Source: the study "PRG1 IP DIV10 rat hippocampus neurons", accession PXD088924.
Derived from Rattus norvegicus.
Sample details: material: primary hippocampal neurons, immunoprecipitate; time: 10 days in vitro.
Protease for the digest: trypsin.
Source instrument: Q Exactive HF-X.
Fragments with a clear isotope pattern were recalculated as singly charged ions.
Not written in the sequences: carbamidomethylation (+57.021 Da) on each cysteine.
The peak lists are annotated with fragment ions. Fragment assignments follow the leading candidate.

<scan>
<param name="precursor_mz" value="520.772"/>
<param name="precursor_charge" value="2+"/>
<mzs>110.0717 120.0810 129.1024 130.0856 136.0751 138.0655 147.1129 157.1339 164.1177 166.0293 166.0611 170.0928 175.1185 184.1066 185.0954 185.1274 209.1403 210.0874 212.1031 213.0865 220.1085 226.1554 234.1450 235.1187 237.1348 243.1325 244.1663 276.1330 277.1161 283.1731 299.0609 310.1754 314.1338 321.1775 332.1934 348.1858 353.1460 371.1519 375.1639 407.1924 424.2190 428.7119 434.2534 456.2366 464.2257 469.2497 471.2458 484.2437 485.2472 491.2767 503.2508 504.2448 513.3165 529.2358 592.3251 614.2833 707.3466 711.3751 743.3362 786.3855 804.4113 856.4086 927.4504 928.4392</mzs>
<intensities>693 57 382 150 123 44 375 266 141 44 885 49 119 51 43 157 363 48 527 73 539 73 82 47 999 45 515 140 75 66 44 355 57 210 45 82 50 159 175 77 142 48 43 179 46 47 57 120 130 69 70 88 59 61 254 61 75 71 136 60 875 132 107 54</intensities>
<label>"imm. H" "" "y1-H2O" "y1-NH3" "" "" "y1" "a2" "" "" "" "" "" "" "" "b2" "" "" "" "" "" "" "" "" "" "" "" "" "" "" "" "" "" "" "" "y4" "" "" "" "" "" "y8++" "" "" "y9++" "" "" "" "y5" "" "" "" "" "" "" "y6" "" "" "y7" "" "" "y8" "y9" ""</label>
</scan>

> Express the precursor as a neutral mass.
Result 1039.529 Da; calc: (m/z − 1.00728) × 2.

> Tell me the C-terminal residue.
That is lysine (K).

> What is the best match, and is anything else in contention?
#1 IALEEHGSGK: 99%

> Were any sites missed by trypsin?
It has none.

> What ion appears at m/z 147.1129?
m/z 147.1129 represents y1, namely the last residue (K), charge 1+.